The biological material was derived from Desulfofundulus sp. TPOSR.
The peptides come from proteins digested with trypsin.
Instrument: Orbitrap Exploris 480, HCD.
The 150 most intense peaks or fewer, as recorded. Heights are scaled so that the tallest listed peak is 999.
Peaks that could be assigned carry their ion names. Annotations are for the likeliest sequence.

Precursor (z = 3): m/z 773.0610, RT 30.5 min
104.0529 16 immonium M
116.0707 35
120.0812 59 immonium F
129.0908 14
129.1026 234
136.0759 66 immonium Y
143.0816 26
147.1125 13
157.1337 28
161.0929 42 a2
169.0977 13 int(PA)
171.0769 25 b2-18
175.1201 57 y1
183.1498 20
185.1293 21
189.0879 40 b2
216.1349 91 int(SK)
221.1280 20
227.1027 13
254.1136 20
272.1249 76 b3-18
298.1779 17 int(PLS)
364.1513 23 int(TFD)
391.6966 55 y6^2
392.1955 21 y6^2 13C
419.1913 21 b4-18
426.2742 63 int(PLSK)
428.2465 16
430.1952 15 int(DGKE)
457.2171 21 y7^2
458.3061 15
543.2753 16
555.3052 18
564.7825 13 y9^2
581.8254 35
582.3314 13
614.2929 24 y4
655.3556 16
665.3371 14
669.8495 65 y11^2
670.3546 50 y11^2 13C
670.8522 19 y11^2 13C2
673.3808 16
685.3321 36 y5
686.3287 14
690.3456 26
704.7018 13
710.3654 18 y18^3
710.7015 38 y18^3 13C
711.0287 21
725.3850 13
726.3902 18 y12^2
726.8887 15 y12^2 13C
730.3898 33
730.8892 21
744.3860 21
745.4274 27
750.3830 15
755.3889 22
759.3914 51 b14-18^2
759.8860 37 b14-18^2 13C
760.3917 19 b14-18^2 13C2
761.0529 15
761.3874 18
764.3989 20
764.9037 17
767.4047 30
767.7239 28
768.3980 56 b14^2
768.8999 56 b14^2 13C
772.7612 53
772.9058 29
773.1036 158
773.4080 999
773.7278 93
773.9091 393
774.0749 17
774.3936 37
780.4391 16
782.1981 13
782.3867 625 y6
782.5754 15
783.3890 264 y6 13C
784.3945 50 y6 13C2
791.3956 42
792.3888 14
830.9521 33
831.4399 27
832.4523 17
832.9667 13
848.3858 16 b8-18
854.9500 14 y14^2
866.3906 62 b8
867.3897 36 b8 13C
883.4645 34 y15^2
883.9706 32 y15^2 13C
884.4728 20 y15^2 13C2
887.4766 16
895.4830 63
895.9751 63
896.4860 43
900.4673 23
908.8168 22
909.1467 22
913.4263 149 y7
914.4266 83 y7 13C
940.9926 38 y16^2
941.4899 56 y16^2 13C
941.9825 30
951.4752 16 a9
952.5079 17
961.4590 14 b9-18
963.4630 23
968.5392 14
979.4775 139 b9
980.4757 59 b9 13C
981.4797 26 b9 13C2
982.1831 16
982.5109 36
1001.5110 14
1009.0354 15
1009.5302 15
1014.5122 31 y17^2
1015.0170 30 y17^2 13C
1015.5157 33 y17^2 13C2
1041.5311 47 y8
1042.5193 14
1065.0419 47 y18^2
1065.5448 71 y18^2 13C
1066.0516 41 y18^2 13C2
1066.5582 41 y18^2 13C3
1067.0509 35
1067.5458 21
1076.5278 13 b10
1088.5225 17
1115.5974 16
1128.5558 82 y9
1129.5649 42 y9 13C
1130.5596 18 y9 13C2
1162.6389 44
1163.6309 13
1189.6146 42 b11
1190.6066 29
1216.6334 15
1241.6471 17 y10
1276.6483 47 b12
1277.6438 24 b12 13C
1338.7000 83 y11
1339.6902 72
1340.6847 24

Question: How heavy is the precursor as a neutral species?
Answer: Computed: 2316.161 Da. Method: (m/z − 1.00728) × 3.

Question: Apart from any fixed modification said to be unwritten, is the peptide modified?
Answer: No, there is none to report.

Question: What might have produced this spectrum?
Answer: STTFDGKEIPLSKMPAYFER
Confidence: very high, 99%